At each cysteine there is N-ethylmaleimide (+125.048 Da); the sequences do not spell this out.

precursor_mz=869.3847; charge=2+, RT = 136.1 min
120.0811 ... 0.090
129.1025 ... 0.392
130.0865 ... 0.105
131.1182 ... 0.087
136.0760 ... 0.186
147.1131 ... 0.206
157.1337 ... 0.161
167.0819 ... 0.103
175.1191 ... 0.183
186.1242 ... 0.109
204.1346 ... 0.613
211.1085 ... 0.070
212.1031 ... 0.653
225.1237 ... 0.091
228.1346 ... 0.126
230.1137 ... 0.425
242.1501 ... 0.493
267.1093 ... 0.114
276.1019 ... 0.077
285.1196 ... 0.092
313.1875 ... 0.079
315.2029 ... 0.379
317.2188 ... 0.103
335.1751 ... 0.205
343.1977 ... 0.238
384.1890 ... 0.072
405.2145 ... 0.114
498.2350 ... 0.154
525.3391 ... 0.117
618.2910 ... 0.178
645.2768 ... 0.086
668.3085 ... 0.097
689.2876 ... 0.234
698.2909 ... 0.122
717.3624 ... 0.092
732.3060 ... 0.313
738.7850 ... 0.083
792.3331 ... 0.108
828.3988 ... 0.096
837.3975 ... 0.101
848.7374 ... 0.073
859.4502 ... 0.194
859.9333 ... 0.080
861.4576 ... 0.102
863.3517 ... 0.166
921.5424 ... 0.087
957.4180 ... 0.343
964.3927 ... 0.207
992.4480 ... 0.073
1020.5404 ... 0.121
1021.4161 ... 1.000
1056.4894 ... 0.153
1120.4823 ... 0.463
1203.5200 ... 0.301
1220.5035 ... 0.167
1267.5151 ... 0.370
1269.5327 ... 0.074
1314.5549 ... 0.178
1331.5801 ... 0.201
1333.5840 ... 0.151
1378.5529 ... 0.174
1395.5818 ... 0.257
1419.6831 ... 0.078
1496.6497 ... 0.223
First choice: ASAIQM[Oxidation]VGTMSM[Oxidation]YMGK
Confidence in the match: near certain, 99%
Elemental formula: C71H120N18O24S4; Theoretical neutral mass: 1736.7606 Da; Precursor error: -3.3 ppm; Share of listed intensity explained: 72%; Bonds covered: 13 of 15; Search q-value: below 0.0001; Neutral mass: 1736.755 Da; Order not fixed by the main ion series: A1-A3
Assignments: {"y9": 1021.4161, "b3-H2O": 212.1031, "y2": 204.1346, "int. IQ": 242.1501, "y10": 1120.4823, "b3": 230.1137, "y1-H2O": 129.1025, "a4": 315.2029, "y11": 1267.5151, "y9-CH4SO": 957.4180, "y6": 732.3060, "y11-CH4SO": 1203.5200, "y12": 1395.5818, "b4": 343.1977, "y12-H2O²⁺": 689.2876, "y8": 964.3927, "y1": 147.1131, "y3": 335.1751, "y12-CH4SO": 1331.5801, "imm(Y)": 136.0760, "b6": 618.2910, "y12-NH3": 1378.5529, "y7": 863.3517, "y4": 498.2350, "y10-CH4SO": 1056.4894, "y12²⁺": 698.2909, "y2-H2O": 186.1242, "y1-NH3": 130.0865, "y6-CH4SO": 668.3085, "b7": 717.3624, "y5": 645.2768, "int. AIQ": 313.1875, "int. QM[Oxidation]": 276.1019}

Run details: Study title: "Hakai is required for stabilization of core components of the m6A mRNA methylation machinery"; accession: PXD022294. Species sampled: Drosophila melanogaster. The sample: strain: S2R+; material: cells; genotype: control knockdown (lacZ dsRNA). Enzyme used for proteolysis: trypsin. Fragmentation: HCD; instrument: Q Exactive Plus.